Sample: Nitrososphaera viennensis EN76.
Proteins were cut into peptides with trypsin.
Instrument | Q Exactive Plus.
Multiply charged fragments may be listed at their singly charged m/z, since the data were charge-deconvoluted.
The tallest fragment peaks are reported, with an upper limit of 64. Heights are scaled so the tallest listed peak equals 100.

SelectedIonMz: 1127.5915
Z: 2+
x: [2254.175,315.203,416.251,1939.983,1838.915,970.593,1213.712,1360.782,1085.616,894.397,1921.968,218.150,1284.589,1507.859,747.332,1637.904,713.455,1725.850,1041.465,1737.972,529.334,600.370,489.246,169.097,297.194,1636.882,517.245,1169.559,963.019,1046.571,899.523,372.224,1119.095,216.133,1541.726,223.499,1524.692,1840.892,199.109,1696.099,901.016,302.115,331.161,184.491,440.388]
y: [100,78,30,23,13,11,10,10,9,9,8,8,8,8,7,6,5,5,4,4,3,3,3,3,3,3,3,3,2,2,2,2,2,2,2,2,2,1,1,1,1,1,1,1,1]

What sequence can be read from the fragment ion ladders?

With m/z 1127.5915 and charge 2+, the precursor has a neutral mass of 2253.168 Da.

With water plus a proton (19.018) as the starting point, the y ladder from the C-terminus reads:
y2 218.150: +199.132 = perhaps A + K (order unknown)
y3 315.203: +97.053 = P
y4 416.251: +101.048 = T
y5 529.334: +113.083 = L/I
y6 600.370: +71.036 = A
y7 713.455: +113.085 = L/I
y? 970.593: +257.138 = perhaps E + K, or R + T (order unknown)
y? 1085.616: +115.023 = D
y? 1213.712: +128.096 = K
y? 1360.782: +147.070 = F
y? 1507.859: +147.077 = F
y? 1636.882: +129.023 = E
Gap from the last y ion to MH+: 617.29 = an unresolved gap

Stepping through the b ions from the N-terminus, beginning from a proton (1.007):
b2 216.133: +215.126 = perhaps K + S (order unknown)
b3 331.161: +115.028 = D
b4 517.245: +186.084 = W
b6 747.332: +230.087 = perhaps E + T (order unknown)
b7 894.397: +147.065 = F
b8 1041.465: +147.068 = F
b9 1169.559: +128.094 = K
b10 1284.589: +115.030 = D
b? 1541.726: +257.137 = perhaps E + K, or R + T (order unknown)
b? 1725.850: +184.124 = perhaps A + L/I (order unknown)
b? 1838.915: +113.065 = L/I

Across the two ladders, b 517.245 to the complement of y 1636.882: 101.06 = T

Partial sequence: [215.126 Da]DWTEFFKD[257.137 Da]LALTP[199.132 Da]. L = Leu or Ile.

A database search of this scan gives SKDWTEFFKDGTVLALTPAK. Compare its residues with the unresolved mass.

SK accounts for the 215.126 gap (calc. 215.127).
GTV accounts for the 257.137 gap (calc. 257.138).
AK accounts for the 199.132 gap (calc. 199.132).
Calculated mass 2253.168 Da; observed 2253.168 Da.

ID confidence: 99%
Matched peaks: 169.097 (internal-PA) | 199.109 (b(2)-17) | 216.133 (b(2)) | 218.150 (y(2)) | 297.194 (y(3)-18) | 302.115 (internal-DW) | 315.203 (y(3)) | 331.161 (b(3)) | 416.251 (y(4)) | 489.246 (a(4)) | 517.245 (b(4)) | 529.334 (y(5)) | 600.370 (y(6)) | 713.455 (y(7)) | 747.332 (b(6)) | 894.397 (b(7)) | 970.593 (y(10)) | 1041.465 (b(8)) | 1085.616 (y(11)) | 1169.559 (b(9)) | 1213.712 (y(12)) | 1284.589 (b(10)) | 1360.782 (y(13)) | 1507.859 (y(14)) | 1524.692 (b(13)-17) | 1541.726 (b(13)) | 1636.882 (y(15)) | 1725.850 (b(15)) | 1838.915 (b(16)) | 1921.968 (b(17)-18) | 1939.983 (b(17)) | 2254.175 (parent)